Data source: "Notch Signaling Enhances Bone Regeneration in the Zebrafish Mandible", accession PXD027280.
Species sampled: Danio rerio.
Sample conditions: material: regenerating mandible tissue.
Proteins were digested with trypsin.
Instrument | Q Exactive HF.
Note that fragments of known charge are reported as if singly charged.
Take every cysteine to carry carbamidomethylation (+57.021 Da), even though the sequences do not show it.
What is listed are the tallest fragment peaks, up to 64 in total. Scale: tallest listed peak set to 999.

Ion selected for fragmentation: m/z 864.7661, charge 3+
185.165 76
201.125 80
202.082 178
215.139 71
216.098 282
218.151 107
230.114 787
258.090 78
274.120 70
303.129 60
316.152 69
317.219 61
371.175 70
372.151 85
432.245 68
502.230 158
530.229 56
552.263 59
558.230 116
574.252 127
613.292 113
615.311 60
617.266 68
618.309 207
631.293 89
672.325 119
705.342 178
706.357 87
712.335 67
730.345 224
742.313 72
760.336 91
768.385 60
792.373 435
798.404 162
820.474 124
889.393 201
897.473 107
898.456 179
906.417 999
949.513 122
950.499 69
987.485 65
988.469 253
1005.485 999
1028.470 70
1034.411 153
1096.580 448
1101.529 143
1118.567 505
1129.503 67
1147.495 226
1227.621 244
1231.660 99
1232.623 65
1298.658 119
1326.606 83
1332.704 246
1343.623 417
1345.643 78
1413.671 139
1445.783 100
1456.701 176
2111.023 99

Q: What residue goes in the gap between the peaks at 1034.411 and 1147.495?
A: It works out to 113.084, which fits leucine or isoleucine (L/I) (residue mass 113.084).

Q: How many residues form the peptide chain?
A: The peptide has 25 residues.

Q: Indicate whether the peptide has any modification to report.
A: No, there is none to report.

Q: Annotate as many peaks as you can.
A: y2 = 218.151; y3 = 317.219; y4 = 432.245; y6 = 618.309; y7 = 705.342; y8 = 792.373; y9 = 906.417; y10 = 1005.485; y11 = 1118.567; y12 = 1231.660; y13 = 1332.704; y14 = 1445.783; b2 = 216.098; b3 = 303.129; b10 = 1034.411; b11 = 1147.495; y2-NH3 = 201.125; y9-NH3 = 889.393; y10-H2O = 987.485; y10-NH3 = 988.469; b4-H2O = 372.151; b5-H2O = 558.230; b11-H2O = 1129.503; b13-H2O = 1343.623; b14-H2O = 1456.701; internal-NS = 202.082; internal-LT = 215.139; internal-SW = 274.120

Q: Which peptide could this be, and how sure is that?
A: SQSSWGTGENILTLLVNSSGEDVAK (confident, 99%)

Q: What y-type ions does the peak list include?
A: y2, y3, y4, y6, y7, y8, y9, y10, y11, y12, y13 and y14.

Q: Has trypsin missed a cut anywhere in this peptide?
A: No.

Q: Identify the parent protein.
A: Lamin-B2 (lmnb2, B3DFN3), residues 516 to 540.

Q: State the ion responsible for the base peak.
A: The m/z 906.417 peak is y9, meaning the last 9 residues (NSSGEDVAK), charge 1+.